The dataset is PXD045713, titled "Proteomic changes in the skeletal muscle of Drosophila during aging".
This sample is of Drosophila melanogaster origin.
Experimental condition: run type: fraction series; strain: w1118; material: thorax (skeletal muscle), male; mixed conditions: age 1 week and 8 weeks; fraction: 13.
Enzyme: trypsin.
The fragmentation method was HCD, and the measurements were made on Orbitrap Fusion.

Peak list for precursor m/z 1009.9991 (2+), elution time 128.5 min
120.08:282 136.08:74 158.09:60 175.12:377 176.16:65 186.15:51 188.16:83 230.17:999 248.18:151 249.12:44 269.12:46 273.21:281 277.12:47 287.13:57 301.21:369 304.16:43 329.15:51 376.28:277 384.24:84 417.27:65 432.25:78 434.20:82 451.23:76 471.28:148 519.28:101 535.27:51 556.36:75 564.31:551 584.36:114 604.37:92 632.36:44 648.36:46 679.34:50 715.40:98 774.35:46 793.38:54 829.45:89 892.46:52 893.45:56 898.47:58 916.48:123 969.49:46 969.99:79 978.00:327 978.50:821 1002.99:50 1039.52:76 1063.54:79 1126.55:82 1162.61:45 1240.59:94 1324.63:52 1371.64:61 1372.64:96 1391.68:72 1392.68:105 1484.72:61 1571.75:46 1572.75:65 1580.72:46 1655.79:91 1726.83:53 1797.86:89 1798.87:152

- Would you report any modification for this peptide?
  Yes, it bears a TMT 6/10/11-plex tag on the N-terminus and oxidation on M2.

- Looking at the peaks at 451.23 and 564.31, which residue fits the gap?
  A gap of 113.08 fits leucine or isoleucine (L/I), residue mass 113.08.

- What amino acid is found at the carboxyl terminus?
  Arginine (R).

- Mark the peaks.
  F immonium (120.08), y1-NH3 (158.09), y1 (175.12), cleaved tag (230.17), a1 (273.21), y2-NH3 (287.13), b1 (301.21), y2 (304.16), VND internal (329.15), b2-CH4SO (384.24), y3-NH3 (434.20), y3 (451.23), b3-CH4SO (471.28), b3 (535.27), y4 (564.31), b4-CH4SO (584.36), b4 (648.36), y5 (679.34), b5-CH4SO (715.40), y6 (793.38), b6-CH4SO (829.45), y7 (892.46), b7-CH4SO (916.48), p-CH4SO^2+ (978.00), y8 (1039.52), b8-CH4SO (1063.54), y9 (1126.55), b9-CH4SO (1162.61), y10 (1240.59), y11 (1371.64), y11 M+1 (1372.64), b11-CH4SO (1391.68), b11-CH4SO M+1 (1392.68), y12 (1484.72), y13 (1571.75), y13 M+1 (1572.75)

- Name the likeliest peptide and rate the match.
  [+229.1629]-AM[+15.9949]SIMNSFVNDIFER - probable or [+229.1629]-AMSIM[+15.9949]NSFVNDIFER - outside chance

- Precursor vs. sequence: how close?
  The expected m/z is 1009.9975, making the error +1.6 ppm.